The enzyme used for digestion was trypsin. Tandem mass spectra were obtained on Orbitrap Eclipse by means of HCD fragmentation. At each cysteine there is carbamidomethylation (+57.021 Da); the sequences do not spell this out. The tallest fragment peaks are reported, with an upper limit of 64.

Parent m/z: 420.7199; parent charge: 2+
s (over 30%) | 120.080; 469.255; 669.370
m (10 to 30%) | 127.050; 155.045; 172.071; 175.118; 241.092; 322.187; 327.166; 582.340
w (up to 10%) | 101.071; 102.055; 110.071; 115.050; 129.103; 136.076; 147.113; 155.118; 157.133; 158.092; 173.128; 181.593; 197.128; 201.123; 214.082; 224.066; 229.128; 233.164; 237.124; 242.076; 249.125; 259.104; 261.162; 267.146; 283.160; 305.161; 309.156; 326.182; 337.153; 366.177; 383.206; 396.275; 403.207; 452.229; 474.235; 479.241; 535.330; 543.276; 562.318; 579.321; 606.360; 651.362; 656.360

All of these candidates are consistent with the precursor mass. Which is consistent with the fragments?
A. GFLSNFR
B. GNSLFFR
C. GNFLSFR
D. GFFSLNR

GNSLFFR, option B. Matched b and y ions stand at 2 for A, 7 for B, 4 for C and 1 for D.

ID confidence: 0.99
Assignments:
175.118,y(1)
322.187,y(2)
469.255,y(3)
582.340,y(4)
669.370,y(5)
172.071,b(2)
259.104,b(3)
158.092,y(1)-NH3
305.161,y(2)-NH3
452.229,y(3)-NH3
283.160,y(4)-NH3++
651.362,y(5)-H2O
326.182,y(5)-H2O++
383.206,y(6)-H2O++
155.045,b(2)-NH3
241.092,b(3)-H2O
242.076,b(3)-NH3
173.128,internal SL-CO
201.123,internal SL
120.080,imm. F